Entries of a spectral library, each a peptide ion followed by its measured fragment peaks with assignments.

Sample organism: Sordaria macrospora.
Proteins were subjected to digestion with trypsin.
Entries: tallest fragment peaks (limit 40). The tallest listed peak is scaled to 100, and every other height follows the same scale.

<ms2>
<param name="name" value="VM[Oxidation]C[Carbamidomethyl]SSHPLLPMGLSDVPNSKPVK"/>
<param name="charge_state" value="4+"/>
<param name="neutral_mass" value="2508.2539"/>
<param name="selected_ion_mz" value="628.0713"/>
<x>183.112 187.143 196.696 211.143 247.110 286.120 301.799 326.133 343.234 344.145 371.209 423.197 427.230 430.240 471.327 482.221 558.359 583.252 601.264 623.348 642.318 663.807 664.299 672.403 718.258 769.455 795.381 812.425 843.418 868.519 924.487 942.410 977.478 983.540 1027.524 1041.490 1070.582 1080.497 1240.678 1468.764</x>
<height>3.7 3.8 3.8 4.7 6.7 11.3 6.3 4.5 12.0 6.7 4.8 5.8 12.6 16.5 4.3 4.5 4.5 4.4 14.0 5.0 24.7 8.1 5.3 11.3 6.2 100.0 12.8 12.7 4.0 6.8 3.8 9.1 5.4 4.7 9.4 47.8 13.9 5.8 4.0 4.4</height>
<ion>"b2-CH4SO" "" "" "int PL" "b2" "int PMG" "" "" "y3" "" "" "" "int PNSK" "" "y4" "" "y5" "" "int PMGLSD" "int PNSKPV" "" "b12++" "" "y6" "b6" "y7" "" "" "" "y8" "" "" "b9-CH4SO" "y9" "" "b9" "y10" "" "y12" "y14"</ion>
</ms2>
Confidence: 0.99

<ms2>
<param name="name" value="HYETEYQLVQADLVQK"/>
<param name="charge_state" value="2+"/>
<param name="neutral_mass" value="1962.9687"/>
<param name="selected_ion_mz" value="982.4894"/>
<x>136.073 147.112 257.161 258.144 273.134 275.171 301.129 315.128 374.237 412.161 430.173 487.323 527.280 602.347 642.252 660.259 673.384 784.421 801.444 823.315 900.515 901.533 951.376 1013.594 1064.461 1163.533 1291.571 1304.708 1305.722 1363.614 1477.629 1478.668 1535.811 1582.601 1591.730 1663.848 1664.851 1690.791 1827.912 1945.944</x>
<height>14.0 13.7 28.5 37.6 65.7 30.4 100.0 19.8 24.0 48.5 18.8 29.8 13.5 16.9 13.0 33.3 19.6 12.3 21.3 21.4 17.8 16.3 42.8 21.7 61.4 78.5 14.4 14.8 25.8 13.4 14.9 34.1 27.6 31.4 30.7 12.6 48.0 33.1 25.8 41.5</height>
<ion>"Imm-Y" "y1" "y2-H2O" "y2-NH3" "a2" "y2" "b2" "int QAD" "y3" "b3-H2O" "b3" "y4" "" "y5" "b5-H2O" "b5" "y6" "y7-NH3" "y7" "b6" "y8" "" "b7" "y9" "b8" "b9" "b10" "y11" "" "" "" "" "" "" "" "y14" "" "" "" ""</ion>
</ms2>
Confidence: 0.99

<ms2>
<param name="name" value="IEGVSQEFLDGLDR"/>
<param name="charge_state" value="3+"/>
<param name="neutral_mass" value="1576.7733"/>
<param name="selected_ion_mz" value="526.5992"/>
<x>120.081 129.102 175.119 198.087 215.139 216.098 229.118 233.165 241.082 243.134 258.109 261.160 268.130 273.120 286.140 290.145 300.155 315.177 328.113 345.140 371.230 399.225 403.229 460.251 483.223 501.232 557.268 558.254 575.278 612.255 614.312 630.272 670.348 688.363 715.358 725.345 743.356 835.430 890.427 964.476</x>
<height>90.1 4.0 26.1 3.2 10.0 9.0 5.3 8.3 3.7 15.8 3.3 3.4 3.2 6.5 6.2 7.8 11.6 3.1 4.8 7.5 9.4 7.6 3.5 76.4 4.1 3.5 5.5 4.8 100.0 3.7 5.5 4.4 3.5 55.8 5.1 4.7 17.8 27.1 3.4 8.9</height>
<ion>"Imm-F" "" "y1" "int SQ-H2O" "a2" "int SQ" "int LD" "int FL-CO" "" "b2" "int QE" "int FL" "int EGV-H2O" "y2-NH3" "int EGV" "y2" "b3" "" "" "int SQE" "a4" "b4" "y3" "y4" "" "" "y5-H2O" "y5-NH3" "y5" "" "b6" "" "y6-H2O" "y6" "a7" "b7-H2O" "b7" "y7" "b8" "y8"</ion>
</ms2>
Confidence: 0.99